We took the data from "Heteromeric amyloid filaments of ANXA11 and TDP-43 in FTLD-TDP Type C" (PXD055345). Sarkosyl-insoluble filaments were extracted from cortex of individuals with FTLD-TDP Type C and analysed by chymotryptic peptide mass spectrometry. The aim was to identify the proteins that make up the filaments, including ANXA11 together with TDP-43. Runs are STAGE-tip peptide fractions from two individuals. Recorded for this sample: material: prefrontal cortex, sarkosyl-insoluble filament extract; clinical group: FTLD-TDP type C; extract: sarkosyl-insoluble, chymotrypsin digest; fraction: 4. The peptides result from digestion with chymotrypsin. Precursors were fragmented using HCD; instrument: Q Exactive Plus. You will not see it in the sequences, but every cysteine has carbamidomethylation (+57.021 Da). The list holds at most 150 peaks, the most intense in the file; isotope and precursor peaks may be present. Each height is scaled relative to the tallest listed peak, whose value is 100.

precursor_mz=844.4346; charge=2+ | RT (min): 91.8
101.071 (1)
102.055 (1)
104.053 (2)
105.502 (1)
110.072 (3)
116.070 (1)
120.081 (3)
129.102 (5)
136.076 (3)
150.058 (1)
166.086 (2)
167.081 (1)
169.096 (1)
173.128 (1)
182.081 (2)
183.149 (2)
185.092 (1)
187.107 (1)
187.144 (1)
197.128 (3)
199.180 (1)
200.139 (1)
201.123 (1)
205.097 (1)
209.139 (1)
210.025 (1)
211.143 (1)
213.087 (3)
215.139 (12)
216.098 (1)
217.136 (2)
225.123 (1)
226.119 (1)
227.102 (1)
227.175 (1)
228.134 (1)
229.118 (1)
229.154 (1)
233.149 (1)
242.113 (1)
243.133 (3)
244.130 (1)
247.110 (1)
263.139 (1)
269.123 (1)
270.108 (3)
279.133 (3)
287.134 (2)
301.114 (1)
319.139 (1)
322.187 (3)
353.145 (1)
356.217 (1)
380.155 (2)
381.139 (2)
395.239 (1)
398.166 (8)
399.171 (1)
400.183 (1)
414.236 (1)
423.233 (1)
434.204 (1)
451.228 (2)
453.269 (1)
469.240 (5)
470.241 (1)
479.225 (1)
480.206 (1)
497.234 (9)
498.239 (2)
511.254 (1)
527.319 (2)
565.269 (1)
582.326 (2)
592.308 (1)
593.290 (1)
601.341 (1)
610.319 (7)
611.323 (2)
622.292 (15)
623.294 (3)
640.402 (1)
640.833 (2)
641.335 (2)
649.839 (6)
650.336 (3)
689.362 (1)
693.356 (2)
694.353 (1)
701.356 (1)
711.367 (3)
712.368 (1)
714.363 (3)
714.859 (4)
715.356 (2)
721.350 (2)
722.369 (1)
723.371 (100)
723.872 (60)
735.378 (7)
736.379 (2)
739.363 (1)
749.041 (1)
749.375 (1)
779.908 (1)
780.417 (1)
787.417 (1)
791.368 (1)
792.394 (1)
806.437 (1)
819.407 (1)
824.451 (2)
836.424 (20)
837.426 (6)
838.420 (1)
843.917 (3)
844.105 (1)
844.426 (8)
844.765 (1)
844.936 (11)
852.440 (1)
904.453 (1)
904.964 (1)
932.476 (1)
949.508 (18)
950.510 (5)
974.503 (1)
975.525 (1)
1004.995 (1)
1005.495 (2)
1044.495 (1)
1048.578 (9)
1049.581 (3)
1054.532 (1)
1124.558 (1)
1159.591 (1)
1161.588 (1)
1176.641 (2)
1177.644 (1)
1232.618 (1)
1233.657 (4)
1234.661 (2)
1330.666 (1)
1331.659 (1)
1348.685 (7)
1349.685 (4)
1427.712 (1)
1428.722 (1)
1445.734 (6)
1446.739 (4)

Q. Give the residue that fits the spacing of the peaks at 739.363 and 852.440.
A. The distance between the peaks is 113.077, which fits the residue mass of leucine or isoleucine (L/I), 113.084.

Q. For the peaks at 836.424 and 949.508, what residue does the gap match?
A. The separation is 113.084, consistent with leucine or isoleucine (L/I) at residue mass 113.084.

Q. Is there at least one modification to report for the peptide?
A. No, none to report.

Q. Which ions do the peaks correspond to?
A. 166.086 y1, 322.187 y2, 451.228 y3, 565.269 y4, 622.292 y5, 735.378 y6, 836.424 y7, 949.508 y8, 1048.578 y9, 1176.641 y10, 1233.657 y11, 1348.685 y12, 1445.734 y13, 723.371 y13++, 779.908 y14++, 243.133 b2, 739.363 b7, 852.440 b8, 434.204 y3-NH3, 932.476 y8-NH3, 1330.666 y12-H2O, 1331.659 y12-NH3, 1427.712 y13-H2O, 714.363 y13-H2O++, 714.859 y13-NH3++, 225.123 b2-H2O, 721.350 b7-H2O, 102.055 a1, 215.139 a2, 711.367 a7, 824.451 a8, 183.149 internal-LP-CO, 185.092 internal-PD-CO, 200.139 internal-QV-CO, 211.143 internal-LP, 213.087 internal-PD, 228.134 internal-QV, 270.108 internal-PDG, 301.114 internal-DGQ, 398.166 internal-PDGQ, 400.183 internal-DGQV, 497.234 internal-PDGQV, 610.319 internal-PDGQVI, 101.071 imm Q, 120.081 imm F, 399.171 internal-PDGQ isotope, 498.239 internal-PDGQV isotope, 611.323 internal-PDGQVI isotope, 623.294 y5 isotope, 712.368 a7 isotope, 715.356 y13-NH3++ isotope, 723.872 y13++ isotope, 736.379 y6 isotope, 837.426 y7 isotope, 950.510 y8 isotope, 1049.581 y9 isotope, 1177.644 y10 isotope, 1234.661 y11 isotope, 1349.685 y12 isotope, 1428.722 y13-H2O isotope, 1446.739 y13 isotope

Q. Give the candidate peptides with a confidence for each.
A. ELPDGQVITIGNERF
Assignment confidence: 99%

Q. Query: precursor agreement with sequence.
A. The theoretical m/z is 844.4361, which gives an error of -1.8 ppm.

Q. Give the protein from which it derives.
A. Actin, cytoplasmic 2 (ACTG1, P63261), residues 241 to 255 (other genes whose proteins hold it: 9).

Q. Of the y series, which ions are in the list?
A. y1, y2, y3, y4, y5, y6, y7, y8, y9, y10, y11, y12, y13 and y14.